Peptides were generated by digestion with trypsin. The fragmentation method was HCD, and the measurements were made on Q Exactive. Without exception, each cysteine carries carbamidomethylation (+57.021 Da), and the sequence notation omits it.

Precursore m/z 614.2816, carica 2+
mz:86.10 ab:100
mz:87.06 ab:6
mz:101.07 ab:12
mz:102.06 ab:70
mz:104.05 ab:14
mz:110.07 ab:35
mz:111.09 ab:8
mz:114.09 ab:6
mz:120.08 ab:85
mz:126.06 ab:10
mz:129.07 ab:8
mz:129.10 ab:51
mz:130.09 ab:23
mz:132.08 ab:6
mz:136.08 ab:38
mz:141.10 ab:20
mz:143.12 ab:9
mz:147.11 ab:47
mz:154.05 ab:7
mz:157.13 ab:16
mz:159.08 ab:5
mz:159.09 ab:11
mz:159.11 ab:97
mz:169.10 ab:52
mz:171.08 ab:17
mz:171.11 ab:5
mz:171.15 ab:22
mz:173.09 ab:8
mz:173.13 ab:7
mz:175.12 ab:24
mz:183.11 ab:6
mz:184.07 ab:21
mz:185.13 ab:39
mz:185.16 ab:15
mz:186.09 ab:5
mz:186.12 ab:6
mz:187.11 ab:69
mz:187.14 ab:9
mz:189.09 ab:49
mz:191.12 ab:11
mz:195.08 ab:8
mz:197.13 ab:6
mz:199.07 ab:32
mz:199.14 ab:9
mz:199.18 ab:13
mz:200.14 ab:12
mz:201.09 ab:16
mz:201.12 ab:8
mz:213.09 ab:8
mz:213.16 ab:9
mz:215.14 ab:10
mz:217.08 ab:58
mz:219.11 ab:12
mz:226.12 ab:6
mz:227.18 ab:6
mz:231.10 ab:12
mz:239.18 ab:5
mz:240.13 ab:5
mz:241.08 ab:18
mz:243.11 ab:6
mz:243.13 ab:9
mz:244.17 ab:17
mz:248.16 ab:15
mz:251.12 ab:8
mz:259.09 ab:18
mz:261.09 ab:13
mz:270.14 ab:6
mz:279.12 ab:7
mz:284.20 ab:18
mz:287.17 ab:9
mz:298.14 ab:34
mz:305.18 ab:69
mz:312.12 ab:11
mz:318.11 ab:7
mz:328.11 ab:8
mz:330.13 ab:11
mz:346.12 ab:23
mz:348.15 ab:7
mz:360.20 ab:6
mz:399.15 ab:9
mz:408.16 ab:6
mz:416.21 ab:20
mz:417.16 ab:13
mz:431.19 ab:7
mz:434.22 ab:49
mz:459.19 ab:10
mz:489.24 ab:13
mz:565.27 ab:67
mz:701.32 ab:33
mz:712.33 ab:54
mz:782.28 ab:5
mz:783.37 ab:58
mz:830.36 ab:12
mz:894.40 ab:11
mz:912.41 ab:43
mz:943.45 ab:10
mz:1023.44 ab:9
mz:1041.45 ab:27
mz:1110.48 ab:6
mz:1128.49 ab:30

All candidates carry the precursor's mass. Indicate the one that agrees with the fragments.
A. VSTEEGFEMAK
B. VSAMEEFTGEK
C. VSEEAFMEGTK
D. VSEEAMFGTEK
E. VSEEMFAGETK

C
For the b and y ions, the match counts are 4 for A, 5 for B, 11 for C, 8 for D and 8 for E.

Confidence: near certain, 99%
Assigned peaks: imm E 102.06, imm M 104.05, imm F 120.08, y1-H2O 129.10, y1-NH3 130.09, y1 147.11, int GT 159.08, a2 159.11, b2-H2O 169.10, int EA-CO 173.09, b2 187.11, int SE-CO 189.09, int AF-CO 191.12, int SE-H2O 199.07, int EA 201.09, int SE 217.08, int AF 219.11, int EE-CO 231.10, int EE-H2O 241.08, y2 248.16, int FM-CO 251.12, int EE 259.09, int ME 261.09, int FM 279.12, y3-H2O 287.17, b3-H2O 298.14, y3 305.18, int EEA-H2O 312.12, int MEG 318.11, int SEE-H2O 328.11, int EEA 330.13, int SEE 346.12, y6-NH3++ 348.15, int FME 408.16, y4-H2O 416.21, int SEEA 417.16, y4 434.22, y5 565.27, y6 712.33, y7 783.37, y8-H2O 894.40, y8 912.41, y9-H2O 1023.44, y9 1041.45, y10-H2O 1110.48, y10 1128.49